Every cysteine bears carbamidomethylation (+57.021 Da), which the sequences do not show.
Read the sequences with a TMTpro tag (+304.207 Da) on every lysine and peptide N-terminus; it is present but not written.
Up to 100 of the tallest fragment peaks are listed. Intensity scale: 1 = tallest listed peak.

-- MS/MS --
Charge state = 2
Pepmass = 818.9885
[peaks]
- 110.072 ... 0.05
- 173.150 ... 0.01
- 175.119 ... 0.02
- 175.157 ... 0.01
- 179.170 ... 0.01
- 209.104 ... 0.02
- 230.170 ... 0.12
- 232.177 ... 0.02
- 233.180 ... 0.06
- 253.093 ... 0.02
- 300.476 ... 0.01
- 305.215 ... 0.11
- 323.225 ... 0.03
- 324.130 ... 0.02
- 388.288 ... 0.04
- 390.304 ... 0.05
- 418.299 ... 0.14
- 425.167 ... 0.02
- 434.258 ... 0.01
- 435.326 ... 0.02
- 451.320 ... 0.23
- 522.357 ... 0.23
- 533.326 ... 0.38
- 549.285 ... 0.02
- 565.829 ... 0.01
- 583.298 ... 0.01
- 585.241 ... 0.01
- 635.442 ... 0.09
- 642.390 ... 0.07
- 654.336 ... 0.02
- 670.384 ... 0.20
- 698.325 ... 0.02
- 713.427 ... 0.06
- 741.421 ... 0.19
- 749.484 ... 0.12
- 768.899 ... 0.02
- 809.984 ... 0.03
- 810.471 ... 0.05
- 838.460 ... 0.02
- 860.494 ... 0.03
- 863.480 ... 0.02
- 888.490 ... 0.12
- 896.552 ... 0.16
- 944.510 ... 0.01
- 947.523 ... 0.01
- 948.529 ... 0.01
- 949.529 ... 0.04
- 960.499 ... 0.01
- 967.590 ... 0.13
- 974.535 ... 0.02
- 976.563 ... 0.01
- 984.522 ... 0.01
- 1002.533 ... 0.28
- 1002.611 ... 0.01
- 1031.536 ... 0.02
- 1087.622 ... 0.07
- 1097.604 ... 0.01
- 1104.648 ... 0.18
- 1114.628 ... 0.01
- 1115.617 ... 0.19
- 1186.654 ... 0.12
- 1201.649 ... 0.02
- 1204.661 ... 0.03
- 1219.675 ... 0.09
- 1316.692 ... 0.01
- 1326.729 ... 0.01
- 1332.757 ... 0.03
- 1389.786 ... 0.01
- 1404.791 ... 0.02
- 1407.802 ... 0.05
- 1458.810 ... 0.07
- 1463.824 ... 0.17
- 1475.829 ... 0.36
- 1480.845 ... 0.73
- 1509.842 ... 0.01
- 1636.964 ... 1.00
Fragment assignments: 451.320: y(1) | 522.357: y(2) | 635.442: y(3) | 749.484: y(4) | 896.552: y(5) | 967.590: y(6) | 1104.648: y(7) | 1219.675: y(8) | 418.299: b(1) | 533.326: b(2) | 670.384: b(3) | 741.421: b(4) | 888.490: b(5) | 1002.533: b(6) | 1115.617: b(7) | 1186.654: b(8) | 1087.622: y(7)-NH3 | 984.522: b(6)-H2O | 1097.604: b(7)-H2O | 390.304: a(1) | 642.390: a(3) | 713.427: a(4) | 860.494: a(5) | 974.535: a(6) | 809.984: precursor-H2O^2+ | 810.471: precursor-NH3^2+ | 1636.964: precursor | 209.104: int(HA) | 253.093: int(DH) | 324.130: int(DHA) | 110.072: immonium H | 305.215: whole tag
Plausible peptides:
1. LDHAFNIAK (99%)
PTMs: only the fixed ones | Precursor error: +1.9 ppm | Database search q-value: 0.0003 | Source protein: Dystrophin-like (LOC103062955, A0A9F5MVI1) | Order taken from the database: none

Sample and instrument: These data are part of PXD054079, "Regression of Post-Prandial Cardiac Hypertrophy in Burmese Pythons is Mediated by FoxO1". This one is from Python bivittatus. Sample details: material: heart ventricle tissue; mixed: pooled feeding timepoints (TMT multiplex). The enzyme used for digestion was trypsin. Acquired on Q Exactive HF-X. Processing: isotope clusters collapsed and converted to charge 1; other peaks left as measured.